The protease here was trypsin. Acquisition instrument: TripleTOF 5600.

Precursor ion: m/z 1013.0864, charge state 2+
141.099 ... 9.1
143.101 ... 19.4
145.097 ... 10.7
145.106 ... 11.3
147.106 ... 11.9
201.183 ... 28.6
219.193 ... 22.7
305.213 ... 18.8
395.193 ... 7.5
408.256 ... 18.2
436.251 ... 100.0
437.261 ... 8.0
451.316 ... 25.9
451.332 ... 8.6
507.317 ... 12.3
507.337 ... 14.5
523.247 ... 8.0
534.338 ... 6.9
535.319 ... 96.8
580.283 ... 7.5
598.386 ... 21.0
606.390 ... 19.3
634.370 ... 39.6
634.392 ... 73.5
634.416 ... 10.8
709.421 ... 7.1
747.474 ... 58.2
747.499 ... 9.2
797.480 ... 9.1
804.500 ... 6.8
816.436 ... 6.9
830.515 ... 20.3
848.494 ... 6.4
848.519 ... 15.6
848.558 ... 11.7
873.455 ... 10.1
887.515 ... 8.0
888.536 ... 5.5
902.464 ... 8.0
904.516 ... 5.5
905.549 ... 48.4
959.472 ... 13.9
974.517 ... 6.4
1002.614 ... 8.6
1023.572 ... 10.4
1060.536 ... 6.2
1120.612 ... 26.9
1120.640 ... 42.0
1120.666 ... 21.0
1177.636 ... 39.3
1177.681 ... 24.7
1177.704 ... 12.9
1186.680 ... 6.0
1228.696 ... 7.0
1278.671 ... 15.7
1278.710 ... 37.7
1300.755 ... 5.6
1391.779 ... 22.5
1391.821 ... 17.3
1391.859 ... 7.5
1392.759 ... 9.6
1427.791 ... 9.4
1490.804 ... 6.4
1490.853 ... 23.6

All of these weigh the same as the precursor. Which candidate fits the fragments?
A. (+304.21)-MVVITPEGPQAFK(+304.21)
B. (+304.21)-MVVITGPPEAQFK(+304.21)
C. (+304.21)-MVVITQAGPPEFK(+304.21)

B

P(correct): 99%
Explained peaks: 436.25 = b1+; 535.32 = b2+; 634.39 = b3+; 747.47 = b4+; 905.55 = b6+; 1120.64 = y7+; 1177.64 = y8+; 1278.71 = y9+; 451.32 = y1+; 1490.85 = y11+; 1391.78 = y10+; 598.39 = y2+; 830.52 = b5-H2O+; 606.39 = a3+; 305.21 = tag ion; 408.26 = a1+; 848.52 = b5+; 507.32 = a2+; 1023.57 = y6+; 1427.79 = b11+; 797.48 = y4+; 1002.61 = b7+; 395.19 = int PPEA; 709.42 = y3-NH3+; 1228.70 = b9+